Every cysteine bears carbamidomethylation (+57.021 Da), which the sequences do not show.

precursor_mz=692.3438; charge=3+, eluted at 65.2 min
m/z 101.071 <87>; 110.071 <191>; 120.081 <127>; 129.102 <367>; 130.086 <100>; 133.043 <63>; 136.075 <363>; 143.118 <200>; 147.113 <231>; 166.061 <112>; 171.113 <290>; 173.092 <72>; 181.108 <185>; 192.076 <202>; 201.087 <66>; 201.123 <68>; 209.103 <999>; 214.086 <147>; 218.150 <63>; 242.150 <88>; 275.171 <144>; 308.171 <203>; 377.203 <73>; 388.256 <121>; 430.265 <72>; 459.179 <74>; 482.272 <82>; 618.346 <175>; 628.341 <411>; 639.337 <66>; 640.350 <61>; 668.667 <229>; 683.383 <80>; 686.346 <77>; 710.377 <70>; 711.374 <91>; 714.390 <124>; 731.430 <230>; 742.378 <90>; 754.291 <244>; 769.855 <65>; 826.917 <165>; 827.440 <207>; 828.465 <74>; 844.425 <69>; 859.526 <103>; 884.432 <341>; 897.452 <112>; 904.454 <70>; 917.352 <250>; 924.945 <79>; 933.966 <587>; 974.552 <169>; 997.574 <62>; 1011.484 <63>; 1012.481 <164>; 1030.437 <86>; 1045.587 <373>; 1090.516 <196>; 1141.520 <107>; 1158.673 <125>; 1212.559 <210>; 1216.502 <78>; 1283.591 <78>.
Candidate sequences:
1. AHVDCGNYLADKLTELGAK: firm
PTMs: only the fixed ones; Molecular formula: C89H143N25O30S; Matched intensity: 67%; Cleavages seen: 15 of 18; Taxon: Bacteroides intestinalis; Observed mass: 2074.010 Da
Identified fragments: b2 (209.103); y17²⁺ (933.966); y10 (1045.587); y1-H2O (129.102); immonium Y (136.075); y16²⁺ (884.432); LG internal (171.113); b8 (917.352); b7 (754.291); y1 (147.113); y7 (731.430); y18³⁺ (668.667); b3 (308.171); LG-CO internal (143.118); immonium H (110.071); a2 (181.108); y6 (618.346); y9 (974.552); y15²⁺ (826.917); y3 (275.171); y11 (1158.673); y4 (388.256); y8 (859.526); y1-NH3 (130.086); LGA internal (242.150); b9 (1030.437); b11 (1216.502); precursor-H2O³⁺ (686.346); b8²⁺ (459.179); y8²⁺ (430.265); y2-NH3 (201.123); y2 (218.150); immonium C(cam) (133.043)

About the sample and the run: The digestion used trypsin. Mass spectrometer Orbitrap Exploris 480, fragmentation HCD.